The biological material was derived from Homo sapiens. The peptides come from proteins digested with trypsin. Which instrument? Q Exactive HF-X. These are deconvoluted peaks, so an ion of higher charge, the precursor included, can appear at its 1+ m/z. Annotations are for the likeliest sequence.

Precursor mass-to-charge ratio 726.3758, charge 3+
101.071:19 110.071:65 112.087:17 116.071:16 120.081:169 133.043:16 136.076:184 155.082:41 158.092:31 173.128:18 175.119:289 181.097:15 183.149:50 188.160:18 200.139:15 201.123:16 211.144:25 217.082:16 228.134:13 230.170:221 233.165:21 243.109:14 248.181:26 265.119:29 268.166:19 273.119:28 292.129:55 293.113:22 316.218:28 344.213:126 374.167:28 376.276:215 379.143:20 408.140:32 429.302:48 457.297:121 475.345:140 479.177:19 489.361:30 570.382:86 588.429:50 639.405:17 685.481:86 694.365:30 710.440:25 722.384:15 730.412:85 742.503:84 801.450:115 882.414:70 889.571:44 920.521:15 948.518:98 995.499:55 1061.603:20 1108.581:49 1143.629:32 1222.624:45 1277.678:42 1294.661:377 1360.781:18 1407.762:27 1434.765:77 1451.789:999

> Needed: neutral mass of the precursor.
Subtract 1.00728 from the m/z and multiply the result by 3: 2176.106 Da.

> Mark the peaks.
230.17 (intact tag); 376.28 (y1+); 136.08 (Imm-Y); 120.08 (Imm-F); 475.35 (y2+); 685.48 (y4+); 742.50 (y5+); 588.43 (y3+); 889.57 (y6+); 408.14 (b3+); 265.12 (a2+); 293.11 (b2+); 101.07 (Imm-Q); 268.17 (internal GPL); 479.18 (b4+)

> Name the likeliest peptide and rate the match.
YEDAYQYQNIFGPLVK[+229.1629] (firm, 99%)

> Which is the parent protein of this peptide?
Regulator of nonsense transcripts 1 (UPF1, Q92900), residues 296 to 311.